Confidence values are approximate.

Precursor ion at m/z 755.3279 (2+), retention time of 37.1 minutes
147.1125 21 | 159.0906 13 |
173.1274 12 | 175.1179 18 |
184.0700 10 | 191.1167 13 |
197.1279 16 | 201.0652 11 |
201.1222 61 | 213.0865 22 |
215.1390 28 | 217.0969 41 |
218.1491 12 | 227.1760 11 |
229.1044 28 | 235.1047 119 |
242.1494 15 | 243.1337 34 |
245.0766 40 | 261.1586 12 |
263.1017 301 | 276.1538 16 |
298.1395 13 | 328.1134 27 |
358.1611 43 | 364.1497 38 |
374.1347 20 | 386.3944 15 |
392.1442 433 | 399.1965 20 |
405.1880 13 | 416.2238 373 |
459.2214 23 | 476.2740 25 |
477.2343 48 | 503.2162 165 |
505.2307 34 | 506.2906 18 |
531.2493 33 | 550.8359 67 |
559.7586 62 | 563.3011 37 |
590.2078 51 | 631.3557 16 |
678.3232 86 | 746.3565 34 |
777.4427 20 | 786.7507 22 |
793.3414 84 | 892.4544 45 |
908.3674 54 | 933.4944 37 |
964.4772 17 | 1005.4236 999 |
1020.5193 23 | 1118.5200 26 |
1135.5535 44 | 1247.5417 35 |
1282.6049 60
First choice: FDELPDDFDPSGR (very strong, 99%)
Mass error: -0.5 ppm; Cleavages seen: 9 of 12; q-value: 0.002; Precursor neutral mass: 1508.641 Da
Annotation:
- y1, 175.1179
- internal PD, 213.0865
- internal EL-CO, 215.1390
- a2, 235.1047
- internal EL, 243.1337
- internal DE, 245.0766
- b2, 263.1017
- internal PDD, 328.1134
- internal DEL, 358.1611
- a3, 364.1497
- b3-H2O, 374.1347
- b3, 392.1442
- y4-NH3, 399.1965
- y4, 416.2238
- a4, 477.2343
- y9^2+, 503.2162
- b4, 505.2307
- y5, 531.2493
- y10^2+, 559.7586
- internal PDDFD, 590.2078
- y6, 678.3232
- y7, 793.3414
- y8, 908.3674
- y9, 1005.4236
- y10, 1118.5200
- y11, 1247.5417

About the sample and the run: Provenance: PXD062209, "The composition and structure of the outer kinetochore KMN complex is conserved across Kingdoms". Source species: Arabidopsis thaliana. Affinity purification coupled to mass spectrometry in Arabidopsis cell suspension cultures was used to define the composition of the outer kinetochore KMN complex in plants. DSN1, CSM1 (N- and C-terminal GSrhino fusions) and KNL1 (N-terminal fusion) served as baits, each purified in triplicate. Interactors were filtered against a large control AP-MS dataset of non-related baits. The sample: material: cell suspension culture; extract: GSrhino affinity purification, on-bead digest. Protein digestion was performed with trypsin. For these measurements the instrument was Q Exactive.